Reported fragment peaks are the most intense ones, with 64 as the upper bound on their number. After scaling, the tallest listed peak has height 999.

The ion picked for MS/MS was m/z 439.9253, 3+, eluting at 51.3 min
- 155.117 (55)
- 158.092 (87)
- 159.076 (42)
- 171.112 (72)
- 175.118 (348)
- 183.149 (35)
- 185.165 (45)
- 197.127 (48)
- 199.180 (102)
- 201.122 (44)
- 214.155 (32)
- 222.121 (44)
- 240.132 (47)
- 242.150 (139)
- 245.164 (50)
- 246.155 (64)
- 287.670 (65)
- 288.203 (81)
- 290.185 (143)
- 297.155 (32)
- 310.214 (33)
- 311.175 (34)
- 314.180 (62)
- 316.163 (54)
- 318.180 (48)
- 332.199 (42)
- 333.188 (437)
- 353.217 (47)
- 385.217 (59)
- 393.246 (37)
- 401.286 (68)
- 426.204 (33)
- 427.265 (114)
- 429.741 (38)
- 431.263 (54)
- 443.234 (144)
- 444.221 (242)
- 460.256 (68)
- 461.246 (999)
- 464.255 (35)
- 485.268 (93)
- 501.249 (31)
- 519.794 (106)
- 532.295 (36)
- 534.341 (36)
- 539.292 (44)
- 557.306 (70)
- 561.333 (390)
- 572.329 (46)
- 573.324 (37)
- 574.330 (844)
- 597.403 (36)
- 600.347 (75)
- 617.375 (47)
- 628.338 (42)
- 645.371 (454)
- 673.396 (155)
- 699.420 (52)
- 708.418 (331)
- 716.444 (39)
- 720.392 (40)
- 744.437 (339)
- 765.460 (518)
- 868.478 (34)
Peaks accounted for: y1-NH3 = 158.092; internal SA = 159.076; internal AV = 171.112; y1 = 175.118; internal QL-CO = 214.155; y4-H2O(2+) = 222.121; internal QL = 242.150; y2 = 246.155; b4(2+) = 287.670; b2-NH3 = 297.155; b2 = 314.180; y3-NH3 = 316.163; internal FAV = 318.180; y3 = 333.188; b3 = 427.265; internal LFAV = 431.263; y4-H2O = 443.234; y4-NH3 = 444.221; internal QLFA = 460.256; y4 = 461.246; b4-NH3 = 557.306; b10(2+) = 572.329; b4 = 574.330; a5 = 617.375; b5-NH3 = 628.338; b5 = 645.371; y6 = 673.396; a6 = 716.444; b6 = 744.437
Call: [Carbamidomethyl]-KQLFAVLQSAR
P(correct): 0.65
Not ruled out: K[Carbamidomethyl]QLFAVLQSAR (0.05)
Positional isomers that this scan does not fully resolve.

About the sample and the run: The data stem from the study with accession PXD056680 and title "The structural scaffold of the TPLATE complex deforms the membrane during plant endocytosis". The sample originates from Arabidopsis thaliana. Protease for the digest: trypsin.